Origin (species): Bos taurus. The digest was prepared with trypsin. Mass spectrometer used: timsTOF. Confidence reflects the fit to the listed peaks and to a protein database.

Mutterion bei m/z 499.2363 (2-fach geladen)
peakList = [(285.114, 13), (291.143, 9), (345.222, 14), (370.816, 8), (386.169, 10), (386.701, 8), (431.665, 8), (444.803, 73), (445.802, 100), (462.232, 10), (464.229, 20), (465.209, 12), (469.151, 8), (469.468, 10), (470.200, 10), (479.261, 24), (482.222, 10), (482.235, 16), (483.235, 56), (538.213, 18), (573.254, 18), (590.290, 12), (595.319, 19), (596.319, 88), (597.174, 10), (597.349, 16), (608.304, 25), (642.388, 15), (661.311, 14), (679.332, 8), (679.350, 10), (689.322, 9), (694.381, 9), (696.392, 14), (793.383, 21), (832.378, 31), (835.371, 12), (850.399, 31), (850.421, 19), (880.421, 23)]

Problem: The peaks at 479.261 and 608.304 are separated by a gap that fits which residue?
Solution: The residue mass of glutamate (E) is 129.043, which matches the gap of 129.043.

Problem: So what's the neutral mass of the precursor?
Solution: In daltons, 996.458, from (m/z − 1.00728) × 2.

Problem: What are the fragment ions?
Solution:
291.143 → a3
462.232 → y4-NH3
479.261 → y4
590.290 → y5-H2O
608.304 → y5
793.383 → y7
850.399 → y8

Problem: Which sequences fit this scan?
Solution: FGNAEQGFK
Est. probability: 0.99
Not ruled out: -

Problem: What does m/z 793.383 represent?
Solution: The ion y7 gives the peak at m/z 793.383; it corresponds to the last 7 residues (NAEQGFK), charge 1+.

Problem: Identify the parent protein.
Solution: Nuclear pore complex protein Nup153 (ranbp2, Q9TSZ8), residues 322 to 330.

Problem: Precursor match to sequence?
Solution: The calculated m/z is 499.2405, so the error is -8.5 ppm.